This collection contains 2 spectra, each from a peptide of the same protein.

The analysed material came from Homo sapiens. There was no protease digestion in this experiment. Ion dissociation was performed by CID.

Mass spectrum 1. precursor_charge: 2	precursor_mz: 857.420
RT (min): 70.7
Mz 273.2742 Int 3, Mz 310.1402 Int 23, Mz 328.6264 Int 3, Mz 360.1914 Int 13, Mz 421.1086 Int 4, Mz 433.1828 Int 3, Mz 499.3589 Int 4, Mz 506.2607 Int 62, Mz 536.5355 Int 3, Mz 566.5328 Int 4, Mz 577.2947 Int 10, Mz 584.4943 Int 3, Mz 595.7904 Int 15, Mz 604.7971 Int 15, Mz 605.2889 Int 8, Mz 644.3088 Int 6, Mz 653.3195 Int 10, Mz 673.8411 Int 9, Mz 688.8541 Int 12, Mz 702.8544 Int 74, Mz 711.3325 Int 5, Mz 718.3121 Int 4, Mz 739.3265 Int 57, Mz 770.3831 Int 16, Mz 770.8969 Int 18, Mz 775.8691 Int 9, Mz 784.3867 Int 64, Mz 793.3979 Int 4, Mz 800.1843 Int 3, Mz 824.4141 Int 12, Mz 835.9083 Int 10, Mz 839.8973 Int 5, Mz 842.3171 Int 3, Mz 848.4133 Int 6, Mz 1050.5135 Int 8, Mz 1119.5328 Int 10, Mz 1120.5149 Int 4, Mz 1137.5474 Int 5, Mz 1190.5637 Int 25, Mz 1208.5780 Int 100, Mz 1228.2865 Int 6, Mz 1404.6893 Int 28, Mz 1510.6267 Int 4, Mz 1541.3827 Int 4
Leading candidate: (pyro)-QQQPHHIPTSAPVYQ, 99%
Interpreted peaks: y2 at 310.14; y4 at 506.26; y5 at 577.29; y12^2+ at 673.84; b6 at 739.33; b9 at 1050.51; b10 at 1137.55; b11 at 1208.58; b11^2+ at 604.80; b12^2+ at 653.32; b13 at 1404.69; b13^2+ at 702.85; b14^2+ at 784.39; y14-17^2+ at 793.40; b10-18 at 1119.53; b10-17 at 1120.51; b11-18 at 1190.56; b11-18^2+ at 595.79; b12-18^2+ at 644.31; b14-17^2+ at 775.87; a6 at 711.33; p-18^2+ at 848.41; int PVY at 360.19

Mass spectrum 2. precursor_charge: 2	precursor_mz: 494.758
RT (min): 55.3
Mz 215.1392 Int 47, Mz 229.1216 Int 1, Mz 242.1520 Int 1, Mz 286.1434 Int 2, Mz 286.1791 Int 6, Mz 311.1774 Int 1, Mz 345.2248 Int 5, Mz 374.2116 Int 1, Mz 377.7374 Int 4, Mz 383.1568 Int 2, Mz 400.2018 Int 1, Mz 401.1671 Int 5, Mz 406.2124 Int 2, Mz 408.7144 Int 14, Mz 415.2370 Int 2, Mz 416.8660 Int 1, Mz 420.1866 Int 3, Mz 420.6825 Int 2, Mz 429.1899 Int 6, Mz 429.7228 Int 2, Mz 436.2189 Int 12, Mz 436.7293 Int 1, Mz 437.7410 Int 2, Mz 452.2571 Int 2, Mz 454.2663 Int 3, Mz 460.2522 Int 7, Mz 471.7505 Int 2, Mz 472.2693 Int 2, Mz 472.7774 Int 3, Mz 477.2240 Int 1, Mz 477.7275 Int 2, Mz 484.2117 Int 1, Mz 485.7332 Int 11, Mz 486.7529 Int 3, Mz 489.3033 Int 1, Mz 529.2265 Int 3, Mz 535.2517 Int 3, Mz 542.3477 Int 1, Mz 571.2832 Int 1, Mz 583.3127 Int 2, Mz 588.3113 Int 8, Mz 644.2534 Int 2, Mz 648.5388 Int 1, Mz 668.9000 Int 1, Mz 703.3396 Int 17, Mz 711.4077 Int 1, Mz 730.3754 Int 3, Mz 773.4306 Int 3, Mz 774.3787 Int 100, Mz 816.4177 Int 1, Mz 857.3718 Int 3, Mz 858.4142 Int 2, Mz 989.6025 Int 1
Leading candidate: GGYKEPAAPV, 99%
Interpreted peaks: y2 at 215.14; y3 at 286.18; y5 at 454.27; y6 at 583.31; y7 at 711.41; y8^2+ at 437.74; b4 at 406.21; b5 at 535.25; b7 at 703.34; b8 at 774.38; b9^2+ at 436.22

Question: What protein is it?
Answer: LIM and SH3 domain protein 1 (LASP1, Q14847).

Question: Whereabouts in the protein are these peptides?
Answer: QQQPHHIPTSAPVYQ (158-172), GGYKEPAAPV (184-193).

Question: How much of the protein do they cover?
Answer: 25/261 residues (10%).